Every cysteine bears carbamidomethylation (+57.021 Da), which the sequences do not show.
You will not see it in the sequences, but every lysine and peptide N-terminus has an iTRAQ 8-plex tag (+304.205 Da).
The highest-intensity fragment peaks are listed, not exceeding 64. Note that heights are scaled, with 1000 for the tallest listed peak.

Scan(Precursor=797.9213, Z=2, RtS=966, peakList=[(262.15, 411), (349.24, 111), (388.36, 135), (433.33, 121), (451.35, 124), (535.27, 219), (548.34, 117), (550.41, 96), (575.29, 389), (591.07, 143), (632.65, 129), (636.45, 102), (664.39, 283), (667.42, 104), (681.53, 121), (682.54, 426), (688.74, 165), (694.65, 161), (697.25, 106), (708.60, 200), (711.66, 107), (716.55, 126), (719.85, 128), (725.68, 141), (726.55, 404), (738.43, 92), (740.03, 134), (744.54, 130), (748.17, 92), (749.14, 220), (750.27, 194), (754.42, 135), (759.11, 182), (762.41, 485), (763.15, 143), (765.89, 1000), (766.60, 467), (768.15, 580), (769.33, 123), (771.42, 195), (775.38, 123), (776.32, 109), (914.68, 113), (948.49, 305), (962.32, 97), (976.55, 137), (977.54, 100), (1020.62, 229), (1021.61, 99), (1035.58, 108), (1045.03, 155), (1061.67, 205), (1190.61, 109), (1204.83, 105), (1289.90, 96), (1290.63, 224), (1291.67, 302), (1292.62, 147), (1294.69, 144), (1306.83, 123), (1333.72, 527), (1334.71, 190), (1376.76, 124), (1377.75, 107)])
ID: TEERAELAESR
Chance of being right: 95%
Mods: only the fixed ones; Elemental formula: C58[13C]7H111N20[15N]O25; Intensity explained: 21%; Backbone bonds with an ion: 5 of 10; Precursor neutral mass: 1593.828 Da; Residues the ladder does not order: T1-E2, A5-E6, L7-E9, S10-R11
Assignments: 1333.72 (b9), 262.15 (y2), 575.29 (y5), 664.39 (b3), 1020.62 (b6), 535.27 (b2), 1334.71 (b9 iso1), 388.36 (y7++), 775.38 (y7), 636.45 (a3), 1021.61 (b6 iso1)

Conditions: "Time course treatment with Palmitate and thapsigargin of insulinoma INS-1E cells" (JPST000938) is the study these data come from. Source organism: Rattus rattus. Conditions of this sample: material: INS-1E insulinoma cells; strain: INS-1E. Enzyme: trypsin. Instrument: LTQ Orbitrap Velos, CID. Low-resolution MS/MS; allow 0.5 m/z on fragment masses.